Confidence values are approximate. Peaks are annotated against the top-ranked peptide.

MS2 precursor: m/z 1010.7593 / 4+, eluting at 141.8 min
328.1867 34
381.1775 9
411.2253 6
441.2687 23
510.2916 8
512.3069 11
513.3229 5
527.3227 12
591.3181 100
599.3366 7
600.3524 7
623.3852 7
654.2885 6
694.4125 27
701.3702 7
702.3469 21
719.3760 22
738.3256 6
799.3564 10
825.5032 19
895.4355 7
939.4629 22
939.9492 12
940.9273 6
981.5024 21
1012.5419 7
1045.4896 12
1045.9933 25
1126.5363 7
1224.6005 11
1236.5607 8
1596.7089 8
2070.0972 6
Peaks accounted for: {"b3": 328.1867, "int. PDPA": 381.1775, "int. PAIE": 411.2253, "b4": 441.2687, "b5": 512.3069, "y5": 591.3181, "b6": 599.3366, "b7-H2O": 694.4125, "y6-H2O": 701.3702, "y6-NH3": 702.3469, "y6": 719.3760, "b8": 825.5032, "y17^2": 939.4629, "y8": 981.5024, "y19^2": 1045.4896, "y19^2+i": 1045.9933, "y11": 1224.6005, "y14": 1596.7089}
Putative IDs: {"DVLIASLLDVLNNEEAQLPDPAIEDQGGEYVQPM[Oxidation]LSK": 0.90}
Modifications: oxidation on M34 | Theoretical neutral mass: 4038.9984 Da | Precursor error: +2.4 ppm | Bond coverage: 12 of 36 | Taxon: Homo sapiens | Observed mass: 4039.008 Da | Order not shown by the fragments: D1-L3, D9-L18, P19-D20, P21-I23, E24-Q26, G27-E29, Y30-V31, P33-K37

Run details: In terms of species, the sample is from Homo sapiens. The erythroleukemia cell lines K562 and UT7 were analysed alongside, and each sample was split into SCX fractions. Sample conditions: material: cord blood-derived erythroid cells; fraction: SCX fraction 4; method: Q Exactive, label-free. Enzyme used for proteolysis: trypsin. MS/MS fragmentation: HCD.